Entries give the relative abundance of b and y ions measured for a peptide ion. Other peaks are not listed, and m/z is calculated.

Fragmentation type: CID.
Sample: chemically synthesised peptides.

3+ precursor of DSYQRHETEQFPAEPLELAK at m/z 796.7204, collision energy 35
287.1840 1 y5 2+
331.2340 13 y3
366.1296 3 b3
394.1777 9 b6 2+
458.6990 35 b7 2+
460.2766 14 y4
484.2766 169 y9 2+
494.1881 5 b4
509.2229 41 b8 2+
557.8108 49 y10 2+
573.7441 129 b9 2+
637.7734 469 b10 2+
650.2892 32 b5
670.4134 167 y6
711.3077 999 b11 2+
736.8852 11 y13 2+
759.8340 71 b12 2+
787.3482 58 b6
799.4560 12 y7
801.4065 7 y14 2+
859.8739 185 b14 2+
870.4931 107 y8
908.4003 8 b15 2+
916.3907 49 b7
947.9865 35 y16 2+
964.9423 25 b16 2+
967.5459 937 y9
1012.0158 26 y17 2+
1017.4385 19 b8
1029.4636 98 b17 2+
1086.0056 62 b18 2+
1093.5475 9 y18 2+
1114.6143 132 y10
1121.5242 72 b19 2+
1146.4811 44 b9
1242.6729 18 y11
1274.5397 34 b10
1371.7155 11 y12
1421.6080 76 b11
1472.7632 10 y13
1589.6979 1 b13
1718.7405 4 b14

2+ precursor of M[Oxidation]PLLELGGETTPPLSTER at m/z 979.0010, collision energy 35
304.1616 5 y2
358.1795 21 b3
405.2092 22 y3
471.2636 44 b4
492.2412 92 y4
501.2667 2 y9 2+
565.7880 4 y10 2+
594.2988 3 y11 2+
600.3062 61 b5
605.3253 11 y5
679.3515 6 y13 2+
702.3781 32 y6
713.3902 100 b6
770.4117 57 b7
799.4308 999 y7
800.4149 323 y15 2+
827.4332 32 b8
856.9569 25 y16 2+
900.4785 166 y8
905.4833 15 y17 2+
956.4758 138 b9
1001.5262 181 y9
1057.5234 68 b10
1130.5688 73 y10
1158.5710 265 b11
1187.5902 155 y11
1244.6117 296 y12
1255.6239 8 b12
1357.6958 139 y13
1465.7607 37 b14
1486.7384 92 y14
1552.7927 19 b15
1599.8224 54 y15
1653.8405 5 b16
1712.9065 8 y16
1782.8829 9 b17
1809.9592 1 y17

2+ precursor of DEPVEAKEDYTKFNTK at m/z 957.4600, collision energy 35
342.1296 26 b3
362.2034 56 y3
441.1980 39 b4
507.2247 11 b9 2+
509.2718 123 y4
570.2406 83 b5
573.2773 84 y9 2+
637.3248 124 y10 2+
637.3668 124 y5
639.2802 15 b11 2+
641.2777 86 b6
672.8433 90 y11 2+
703.3277 29 b12 2+
737.3646 108 y12 2+
738.4145 114 y6
769.3727 84 b7
776.8619 69 b13 2+
833.8834 109 b14 2+
835.4252 970 y14 2+
884.4072 282 b15 2+
898.4153 131 b8
899.9465 999 y15 2+
901.4778 350 y7
1013.4422 174 b9
1016.5048 196 y8
1145.5474 389 y9
1176.5055 56 b10
1273.6423 222 y10
1277.5532 52 b11
1344.6794 260 y11
1405.6482 140 b12
1473.7220 85 y12
1552.7166 47 b13
1572.7904 44 y13
1666.7595 27 b14
1669.8431 37 y14
1767.8071 29 b15
1798.8857 1 y15

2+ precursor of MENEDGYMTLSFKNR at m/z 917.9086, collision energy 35
261.0904 12 b2
289.1619 49 y2
375.1333 76 b3
417.2568 88 y3
433.2481 14 y7 2+
504.1759 51 b4
564.3253 199 y4
580.3000 3 y9 2+
608.8108 174 y10 2+
619.2028 176 b5
651.3573 595 y5
666.3243 56 y11 2+
676.2243 19 b6
730.8456 41 y12 2+
764.4413 334 y6
787.8670 397 y13 2+
839.2876 72 b7
852.3883 97 y14 2+
865.4890 599 y7
970.3281 49 b8
996.5295 557 y8
1071.3757 30 b9
1159.5929 145 y9
1184.4598 28 b10
1216.6143 999 y10
1271.4918 19 b11
1331.6412 263 y11
1418.5603 9 b12
1460.6838 56 y12
1546.6553 18 b13
1574.7268 35 y13
1660.6981 34 b14
1703.7694 2 y14

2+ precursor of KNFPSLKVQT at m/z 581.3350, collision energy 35
243.1452 83 b2
248.1241 50 y2
338.2054 39 y6 2+
344.1949 27 b6 2+
347.1925 53 y3
390.2136 133 b3
408.2423 31 b7 2+
460.2660 57 y8 2+
475.2875 208 y4
487.2664 179 b4
517.2875 218 y9 2+
521.8058 999 b9 2+
574.2984 225 b5
588.3715 75 y5
675.4036 158 y6
687.3824 224 b6
772.4564 559 y7
815.4774 287 b7
914.5458 220 b8
919.5247 371 y8
1033.5676 335 y9
1042.6044 86 b9

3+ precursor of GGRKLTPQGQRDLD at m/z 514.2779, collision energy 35
200.1268 5 b4 2+
256.6688 32 b5 2+
259.6321 2 y4 2+
271.1513 38 b3
307.1927 86 b6 2+
352.1721 18 y6 2+
355.7190 32 b7 2+
362.1558 16 y3
399.2463 49 b4
416.2014 42 y7 2+
419.7483 140 b8 2+
448.2591 132 b9 2+
464.7278 999 y8 2+
518.2569 8 y4
590.3389 45 b11 2+
613.3780 356 b6
646.3155 73 y5
647.8524 177 b12 2+
703.3369 523 y6
704.3944 370 b13 2+
713.8917 71 y12 2+
742.4024 15 y13 2+
831.3955 62 y7
838.4894 18 b8
895.5108 13 b9
928.4483 111 y8
1029.4960 8 y9

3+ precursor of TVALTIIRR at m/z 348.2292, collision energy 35
166.1137 2 y2 2+
175.1190 17 y1
201.1234 114 b2
272.1605 8 b3
279.1977 3 y4 2+
329.7216 36 y5 2+
331.2201 12 y2
385.2445 3 b4
386.2636 27 y6 2+
421.7822 999 y7 2+
444.3041 6 y3
471.3164 40 y8 2+
486.2922 4 b5
557.3882 1 y4
599.3763 3 b6
771.5200 1 y6

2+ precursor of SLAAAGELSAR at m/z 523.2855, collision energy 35
175.1190 27 y1
201.1234 181 b2
246.1561 169 y2
272.1605 203 b3
288.1610 1 y5 2+
333.1881 266 y3
343.1976 197 b4
352.1903 20 y7 2+
387.7089 19 y8 2+
414.2347 398 b5
423.2274 252 y9 2+
446.2722 167 y4
471.2562 55 b6
479.7694 11 y10 2+
575.3148 125 y5
600.2988 97 b7
632.3362 999 y6
703.3734 507 y7
713.3828 157 b8
774.4105 298 y8
800.4149 155 b9
845.4476 453 y9
871.4520 19 b10
958.5316 1 y10

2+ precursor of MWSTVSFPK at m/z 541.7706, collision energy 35
244.1656 27 y2
289.1708 4 y5 2+
318.1271 385 b2
383.2107 3 y7 2+
391.2340 66 y3
405.1591 34 b3
476.2504 43 y8 2+
478.2660 96 y4
506.2068 19 b4
577.3344 55 y5
605.2752 20 b5
678.3821 84 y6
692.3073 23 b6
765.4141 999 y7
839.3756 12 b7
936.4284 11 b8
951.4935 150 y8

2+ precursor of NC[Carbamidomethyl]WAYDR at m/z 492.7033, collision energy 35
175.1190 20 y1
275.0808 416 b2
290.1459 59 y2
355.6665 11 y5 2+
435.6818 175 y6 2+
453.2092 245 y3
461.1602 184 b3
524.2463 401 y4
532.1973 108 b4
695.2606 21 b5
710.3256 999 y5
810.2875 34 b6
870.3563 6 y6

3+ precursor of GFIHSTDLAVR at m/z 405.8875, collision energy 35
173.1159 39 y3 2+
175.1190 37 y1
205.0972 138 b2
228.1237 16 b4 2+
229.6579 73 y4 2+
274.1874 302 y2
287.1714 53 y5 2+
318.1812 18 b3
322.1635 99 b6 2+
337.6952 14 y6 2+
345.2245 566 y3
379.6770 262 b7 2+
381.2112 34 y7 2+
436.2191 394 b8 2+
449.7407 59 y8 2+
455.2401 18 b4
458.3085 202 y4
471.7376 156 b9 2+
506.2827 999 y9 2+
542.2722 16 b5
573.3355 102 y5
643.3198 29 b6
674.3832 7 y6
758.3468 128 b7
761.4152 12 y7
871.4308 14 b8
942.4680 2 b9

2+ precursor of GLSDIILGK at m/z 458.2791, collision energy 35
147.1128 8 y1
171.1128 236 b2
204.1343 138 y2
258.1448 49 b3
272.1969 1 y5 2+
317.2183 142 y3
373.1718 82 b4
373.2263 82 y7 2+
430.3024 158 y4
486.2558 94 b5
543.3865 53 y5
599.3399 99 b6
658.4134 114 y6
712.4240 175 b7
745.4454 999 y7
769.4454 18 b8